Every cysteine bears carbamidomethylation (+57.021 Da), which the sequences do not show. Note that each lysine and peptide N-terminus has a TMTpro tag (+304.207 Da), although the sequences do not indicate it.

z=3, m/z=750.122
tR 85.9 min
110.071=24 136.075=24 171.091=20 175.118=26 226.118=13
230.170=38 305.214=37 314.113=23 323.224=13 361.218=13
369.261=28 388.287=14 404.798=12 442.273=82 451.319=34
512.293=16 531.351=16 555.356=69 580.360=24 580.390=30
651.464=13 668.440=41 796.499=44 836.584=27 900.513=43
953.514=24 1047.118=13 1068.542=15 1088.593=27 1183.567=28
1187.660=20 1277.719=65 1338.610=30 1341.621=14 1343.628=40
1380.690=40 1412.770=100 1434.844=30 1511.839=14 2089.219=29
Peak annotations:
- y1, 175.118
- y3, 361.218
- y8, 900.513
- y10, 1088.593
- y11, 1187.660
- y13, 1412.770
- y14, 1511.839
- b1++, 369.261
- b2, 836.584
- b4++, 531.351
- intact tag, 305.214
Candidate sequences: {"KVPQVSTPTLVEVSR": "99%"}
Modifications: only the fixed ones; Calculated mass: 2247.3448 Da; Intensity explained: 29%; Cleavages seen: 7 of 14; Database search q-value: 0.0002
Likely interfering peptide: HLLQAPVDDAQEILHSR (3+), giving y4 512.293, b2 555.356, b3 668.440, b4 796.499, y8 953.514, y9 1068.542, y10 1183.567

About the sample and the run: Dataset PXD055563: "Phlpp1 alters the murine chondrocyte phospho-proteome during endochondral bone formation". Taxonomy: Mus musculus. Conditions of this sample: material: chondrocytes; extract: total protein (unenriched); fraction: 02. The proteins had been digested by trypsin. Acquired on Orbitrap Fusion Lumos.